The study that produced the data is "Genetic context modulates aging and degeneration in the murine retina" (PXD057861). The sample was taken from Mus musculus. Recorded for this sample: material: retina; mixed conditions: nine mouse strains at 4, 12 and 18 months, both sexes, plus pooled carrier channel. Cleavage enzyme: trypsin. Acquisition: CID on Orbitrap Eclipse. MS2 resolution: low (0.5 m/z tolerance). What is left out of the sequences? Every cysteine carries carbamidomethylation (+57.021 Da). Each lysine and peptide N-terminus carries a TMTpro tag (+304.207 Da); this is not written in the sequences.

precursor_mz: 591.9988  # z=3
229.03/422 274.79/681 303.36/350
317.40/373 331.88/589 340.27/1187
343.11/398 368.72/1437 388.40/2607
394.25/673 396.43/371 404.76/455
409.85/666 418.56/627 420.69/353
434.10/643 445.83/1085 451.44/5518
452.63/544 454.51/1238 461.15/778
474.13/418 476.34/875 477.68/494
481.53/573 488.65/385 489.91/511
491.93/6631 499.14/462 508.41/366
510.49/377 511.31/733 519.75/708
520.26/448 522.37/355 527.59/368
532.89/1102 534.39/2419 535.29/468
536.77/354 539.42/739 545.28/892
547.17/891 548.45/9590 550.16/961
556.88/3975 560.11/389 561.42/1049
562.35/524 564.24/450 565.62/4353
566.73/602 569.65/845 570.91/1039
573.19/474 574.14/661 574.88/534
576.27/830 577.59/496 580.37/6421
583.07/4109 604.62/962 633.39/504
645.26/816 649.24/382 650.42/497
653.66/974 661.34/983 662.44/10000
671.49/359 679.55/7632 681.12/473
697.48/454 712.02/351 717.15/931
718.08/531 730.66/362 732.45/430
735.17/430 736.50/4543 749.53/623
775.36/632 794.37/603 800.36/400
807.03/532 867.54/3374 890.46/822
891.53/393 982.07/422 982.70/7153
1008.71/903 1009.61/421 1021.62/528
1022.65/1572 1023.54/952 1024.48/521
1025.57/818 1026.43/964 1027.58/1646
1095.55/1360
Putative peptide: GNLFMDINNK
Probability correct: 99%
Mods: only the fixed ones; Chemical formula: C66[13C]14H130N16[15N]4O22S; Error: +0.3 ppm; Share of listed intensity explained: 49%; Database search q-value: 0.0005; Protein match: Kininogen-1 (Kng1, O08677); Observed mass: 1772.975 Da
Assigned peaks: 340.27 [y3++], 451.44 [y1], 452.63 [y1 M+1], 454.51 [y5++], 476.34 [b2], 491.93 [b6++], 548.45 [b7++], 561.42 [a3], 565.62 [y2], 566.73 [y2 M+1], 653.66 [b9-H2O++], 662.44 [b9++], 679.55 [y3], 736.50 [b4], 867.54 [b5], 982.70 [b6], 1095.55 [b7]